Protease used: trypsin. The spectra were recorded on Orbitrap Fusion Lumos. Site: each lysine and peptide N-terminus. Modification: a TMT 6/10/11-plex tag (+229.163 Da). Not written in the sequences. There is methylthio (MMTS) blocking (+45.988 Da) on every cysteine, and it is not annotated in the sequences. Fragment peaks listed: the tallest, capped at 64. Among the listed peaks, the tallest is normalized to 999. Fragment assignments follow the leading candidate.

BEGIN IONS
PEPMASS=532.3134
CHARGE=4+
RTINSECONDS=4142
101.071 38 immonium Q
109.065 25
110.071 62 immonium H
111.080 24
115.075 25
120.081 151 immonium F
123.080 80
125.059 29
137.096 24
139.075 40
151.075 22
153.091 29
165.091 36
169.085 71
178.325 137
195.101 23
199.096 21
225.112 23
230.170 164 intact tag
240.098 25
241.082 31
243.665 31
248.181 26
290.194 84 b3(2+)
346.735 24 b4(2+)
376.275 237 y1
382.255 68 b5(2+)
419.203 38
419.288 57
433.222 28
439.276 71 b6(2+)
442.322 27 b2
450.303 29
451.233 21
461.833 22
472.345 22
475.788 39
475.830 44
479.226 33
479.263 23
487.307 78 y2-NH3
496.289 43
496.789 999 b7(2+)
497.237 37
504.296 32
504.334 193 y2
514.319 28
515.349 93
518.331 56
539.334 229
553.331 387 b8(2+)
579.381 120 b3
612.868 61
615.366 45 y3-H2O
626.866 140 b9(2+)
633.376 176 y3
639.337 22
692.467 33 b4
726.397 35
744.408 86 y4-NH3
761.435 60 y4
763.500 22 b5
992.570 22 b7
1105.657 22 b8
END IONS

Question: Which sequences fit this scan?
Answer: IVHIANDLFLQEQK [confident]

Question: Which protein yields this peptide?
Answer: Phosphorylase b kinase regulatory subunit alpha, skeletal muscle isoform (Phka1, P18826), residues 1172 to 1185.

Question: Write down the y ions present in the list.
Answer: y1, y2, y3 and y4.